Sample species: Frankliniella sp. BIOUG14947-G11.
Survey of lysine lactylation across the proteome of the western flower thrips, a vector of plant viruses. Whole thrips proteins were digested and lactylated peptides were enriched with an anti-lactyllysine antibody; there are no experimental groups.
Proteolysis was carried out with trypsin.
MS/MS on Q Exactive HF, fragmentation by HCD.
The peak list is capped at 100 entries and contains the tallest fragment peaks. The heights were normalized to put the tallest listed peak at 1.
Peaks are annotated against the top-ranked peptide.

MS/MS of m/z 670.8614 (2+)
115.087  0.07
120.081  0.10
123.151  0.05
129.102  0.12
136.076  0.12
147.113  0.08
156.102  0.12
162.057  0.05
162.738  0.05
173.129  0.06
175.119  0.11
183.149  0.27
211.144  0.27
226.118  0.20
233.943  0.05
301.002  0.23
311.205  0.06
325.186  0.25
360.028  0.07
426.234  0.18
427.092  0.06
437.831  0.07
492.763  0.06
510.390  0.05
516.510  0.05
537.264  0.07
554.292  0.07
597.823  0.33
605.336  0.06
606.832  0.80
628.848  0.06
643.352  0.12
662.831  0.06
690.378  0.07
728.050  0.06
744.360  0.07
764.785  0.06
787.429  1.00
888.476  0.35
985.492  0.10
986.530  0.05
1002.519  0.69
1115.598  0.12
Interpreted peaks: 175.119 y1, 183.149 PL-CO internal, 211.144 PL internal, 226.118 b3, 325.186 PLN internal, 426.234 PLNT internal, 492.763 y8-H2O++, 537.264 b6-NH3, 554.292 b6, 597.823 y10-H2O++, 606.832 y10++, 690.378 y5, 787.429 y6, 888.476 y7, 985.492 y8-NH3, 1002.519 y8, 1115.598 y9
Candidate: GAPLNTPVTK(lac)DR
Probability correct: 85%
Other possibilities: -
PTMs: lactylation on K10; Molecular formula: C57H97N17O20; Source protein: Electron transfer flavoprotein-ubiquinone oxidoreductase (LOC113214584, A0A9C6X7V3); Location: 133-144